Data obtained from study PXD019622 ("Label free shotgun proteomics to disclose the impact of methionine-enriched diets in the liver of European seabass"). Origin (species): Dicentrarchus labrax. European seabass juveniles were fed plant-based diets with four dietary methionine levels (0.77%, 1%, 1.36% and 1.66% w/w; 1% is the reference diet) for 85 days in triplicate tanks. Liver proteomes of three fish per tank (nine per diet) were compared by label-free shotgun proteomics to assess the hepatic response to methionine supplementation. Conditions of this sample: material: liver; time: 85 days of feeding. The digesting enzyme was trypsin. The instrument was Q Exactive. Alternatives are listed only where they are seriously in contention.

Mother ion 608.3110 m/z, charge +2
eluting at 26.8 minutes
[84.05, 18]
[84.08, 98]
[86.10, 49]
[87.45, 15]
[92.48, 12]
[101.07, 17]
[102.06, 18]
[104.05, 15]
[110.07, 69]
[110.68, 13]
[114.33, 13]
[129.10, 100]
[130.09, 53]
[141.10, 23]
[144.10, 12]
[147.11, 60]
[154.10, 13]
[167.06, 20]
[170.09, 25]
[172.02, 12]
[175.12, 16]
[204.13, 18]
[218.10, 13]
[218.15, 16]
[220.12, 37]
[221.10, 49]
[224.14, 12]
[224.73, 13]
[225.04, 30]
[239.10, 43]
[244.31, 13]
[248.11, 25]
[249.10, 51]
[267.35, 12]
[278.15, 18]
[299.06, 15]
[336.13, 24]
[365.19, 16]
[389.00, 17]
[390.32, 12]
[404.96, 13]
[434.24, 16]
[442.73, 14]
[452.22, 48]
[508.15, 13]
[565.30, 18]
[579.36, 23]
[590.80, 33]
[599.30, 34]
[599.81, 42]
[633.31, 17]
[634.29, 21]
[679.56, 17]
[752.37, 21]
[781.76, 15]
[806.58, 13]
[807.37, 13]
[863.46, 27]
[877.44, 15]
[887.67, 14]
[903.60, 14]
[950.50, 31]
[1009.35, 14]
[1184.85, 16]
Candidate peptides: {"QHSANLISSMK": 0.99}
Modified residues: none | Share of listed intensity explained: 53% | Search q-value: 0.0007 | Precursor neutral mass: 1214.607 Da
Ion assignments:
129.10 → y1-18
84.08 → immonium K-17
110.07 → immonium H
147.11 → y1
130.09 → y1-17
249.10 → b2-17
86.10 → immonium L/I
452.22 → y4
599.81 → p-17^2
599.30 → p-18^2
950.50 → y9
863.46 → y8
248.11 → b2-18
336.13 → b3-17
634.29 → b6-17
278.15 → y2
84.05 → immonium Q-17
565.30 → y5
101.07 → a1
633.31 → b6-18
365.19 → y3
104.05 → immonium M